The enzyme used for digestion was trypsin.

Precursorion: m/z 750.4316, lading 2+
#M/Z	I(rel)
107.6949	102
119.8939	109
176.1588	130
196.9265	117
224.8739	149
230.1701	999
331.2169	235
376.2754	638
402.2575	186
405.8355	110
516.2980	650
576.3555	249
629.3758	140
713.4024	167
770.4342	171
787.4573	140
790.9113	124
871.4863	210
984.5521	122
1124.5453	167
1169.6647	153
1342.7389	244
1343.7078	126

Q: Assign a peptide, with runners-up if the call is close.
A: (+229.16)-TANLTGHAEK(+229.16) (confidence 0.99)

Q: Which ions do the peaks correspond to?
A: {"230.1701": "whole tag", "516.2980": "b(3)", "376.2754": "y(1)", "576.3555": "y(3)", "331.2169": "b(1)", "871.4863": "y(6)", "402.2575": "b(2)", "770.4342": "y(5)", "713.4024": "y(4)", "1169.6647": "y(9)", "787.4573": "b(6)", "629.3758": "b(4)", "984.5521": "y(7)"}